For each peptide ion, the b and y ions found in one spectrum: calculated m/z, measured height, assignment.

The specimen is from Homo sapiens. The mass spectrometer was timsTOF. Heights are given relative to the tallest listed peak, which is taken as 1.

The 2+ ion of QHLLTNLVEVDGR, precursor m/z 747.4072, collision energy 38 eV
347.167 | 0.260 [y3]; 379.209 | 0.490 [b3]; 446.236 | 0.375 [y4]; 575.278 | 0.779 [y5]; 593.341 | 0.414 [b5]; 674.347 | 0.817 [y6]; 787.431 | 0.961 [y7]; 901.474 | 0.856 [y8]; 1002.521 | 0.317 [y9]; 1115.605 | 0.606 [y10];
1228.690 | 0.471 [y11]; 1319.695 | 1.000 [b12]

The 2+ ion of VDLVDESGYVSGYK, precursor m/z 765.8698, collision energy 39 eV
215.103 | 0.277 [b2]; 328.187 | 0.495 [b3]; 367.198 | 0.420 [y3]; 427.255 | 0.117 [b4]; 454.230 | 0.186 [y4]; 553.298 | 0.186 [y5]; 671.325 | 1.000 [b6]; 716.361 | 0.250 [y6]; 758.357 | 0.410 [b7]; 773.383 | 0.521 [y7];
860.415 | 0.128 [y8]; 978.441 | 0.335 [b9]; 989.457 | 0.452 [y9]; 1104.484 | 0.335 [y10]; 1203.553 | 0.404 [y11]; 1316.637 | 0.186 [y12]

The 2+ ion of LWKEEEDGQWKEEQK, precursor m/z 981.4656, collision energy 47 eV
533.257 | 0.276 [y4]; 557.308 | 0.378 [b4]; 661.352 | 0.307 [y5]; 686.351 | 0.394 [b5]; 815.393 | 1.000 [b6]; 847.431 | 0.346 [y6]; 930.420 | 0.646 [b7]; 975.489 | 0.244 [y7]; 987.442 | 0.527 [b8]; 1405.623 | 0.378 [y11]

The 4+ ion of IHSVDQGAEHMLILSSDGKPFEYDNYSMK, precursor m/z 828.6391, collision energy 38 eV
251.150 | 0.178 [b2]; 379.163 | 0.138 [y6^2]; 437.251 | 0.245 [b4]; 537.752 | 0.348 [b10^2]; 603.272 | 0.328 [b11^2]; 642.292 | 0.447 [y5]; 647.276 | 1.000 [y10^2]; 659.814 | 0.237 [b12^2]; 716.356 | 0.281 [b13^2]; 739.835 | 0.036 [y12^2];
772.898 | 0.269 [b14^2]; 808.395 | 0.162 [b8]; 840.864 | 0.198 [y14^2]; 884.380 | 0.289 [y15^2]; 920.382 | 0.178 [y7]; 937.437 | 0.312 [b9]; 940.922 | 0.285 [y16^2]; 945.954 | 0.087 [b18^2]; 1049.424 | 0.261 [y8]; 1054.006 | 0.458 [y18^2];
1119.526 | 0.415 [y19^2]; 1196.493 | 0.253 [y9]; 1293.546 | 0.379 [y10]

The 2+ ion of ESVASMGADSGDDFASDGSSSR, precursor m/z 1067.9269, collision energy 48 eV
387.187 | 1.000 [b4]; 493.237 | 0.514 [y5]; 662.281 | 0.771 [b7]; 695.295 | 0.438 [y7]; 733.319 | 0.257 [b8]; 766.333 | 0.628 [y8]; 848.345 | 0.095 [b9]; 1028.428 | 0.248 [y10]; 1530.594 | 0.390 [y16]

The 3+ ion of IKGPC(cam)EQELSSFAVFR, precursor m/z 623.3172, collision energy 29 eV
421.256 | 0.572 [y3]; 463.758 | 0.593 [y8^2]; 471.721 | 0.883 [b8^2]; 492.293 | 0.469 [y4]; 528.263 | 0.800 [b9^2]; 556.291 | 0.772 [b5]; 571.779 | 0.648 [b10^2]; 639.361 | 0.324 [y5]; 724.348 | 0.455 [b13^2]; 726.393 | 1.000 [y6];
813.392 | 0.214 [b7]; 813.425 | 0.848 [y7]; 877.930 | 0.745 [y15^2]; 926.509 | 0.262 [y8]; 942.435 | 0.497 [b8]; 1055.519 | 0.303 [b9]; 1055.552 | 0.152 [y9]; 1142.551 | 0.427 [b10]; 1229.583 | 0.379 [b11]

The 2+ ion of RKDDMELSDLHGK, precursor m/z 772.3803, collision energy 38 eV
454.277 | 0.982 [y4]; 515.257 | 1.000 [b4]; 769.420 | 1.000 [y7]; 775.340 | 0.696 [b6]; 975.456 | 0.786 [b8]; 1144.530 | 0.714 [y10]

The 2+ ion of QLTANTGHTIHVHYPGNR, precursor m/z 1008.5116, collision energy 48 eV
443.236 | 0.812 [y4]; 606.299 | 0.703 [y5]; 743.358 | 0.859 [y6]; 823.406 | 1.000 [b8]; 1092.570 | 0.500 [y9]; 1193.617 | 0.625 [y10]